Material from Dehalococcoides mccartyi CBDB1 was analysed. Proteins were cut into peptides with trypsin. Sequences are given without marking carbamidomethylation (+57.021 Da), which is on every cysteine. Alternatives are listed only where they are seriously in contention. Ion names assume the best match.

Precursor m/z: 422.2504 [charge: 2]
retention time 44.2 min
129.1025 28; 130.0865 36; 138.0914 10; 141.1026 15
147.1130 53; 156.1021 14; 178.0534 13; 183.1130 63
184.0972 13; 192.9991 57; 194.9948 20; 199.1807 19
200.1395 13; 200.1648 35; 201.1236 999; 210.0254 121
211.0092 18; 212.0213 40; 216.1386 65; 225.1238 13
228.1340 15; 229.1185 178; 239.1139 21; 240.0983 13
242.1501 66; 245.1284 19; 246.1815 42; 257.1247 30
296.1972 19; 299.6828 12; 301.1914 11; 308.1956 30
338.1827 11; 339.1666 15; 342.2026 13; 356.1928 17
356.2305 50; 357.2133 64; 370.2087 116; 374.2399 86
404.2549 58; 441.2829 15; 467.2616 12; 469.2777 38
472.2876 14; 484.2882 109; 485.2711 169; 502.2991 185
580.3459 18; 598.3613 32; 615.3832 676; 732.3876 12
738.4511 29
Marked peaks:
129.1025	y1-H2O
130.0865	y1-NH3
147.1130	y1
200.1395	int(QV-CO)
201.1236	a2
228.1340	int(QV)
229.1185	b2
242.1501	int(LQ)
246.1815	y2
257.1247	int(QQ)
299.6828	y5-NH3^2
308.1956	y5^2
342.2026	b3
356.1928	int(QQV)
356.2305	y3-H2O
357.2133	y3-NH3
370.2087	int(LQQ)
374.2399	y3
469.2777	int(LQQV)
484.2882	y4-H2O
485.2711	y4-NH3
502.2991	y4
598.3613	y5-NH3
615.3832	y5
Suggested sequence: DLLQQVK (0.99)
Mods: none | Molecular formula: C37H66N10O12 | Monoisotopic mass: 842.4862 Da | Explained intensity: 80% | Bond coverage: 5 of 6 | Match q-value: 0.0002 | Source protein: Citramalate synthase (cbdbA803, A0A916KMD2) | Location: 357-363 | Stretches of unproven order: D1-L2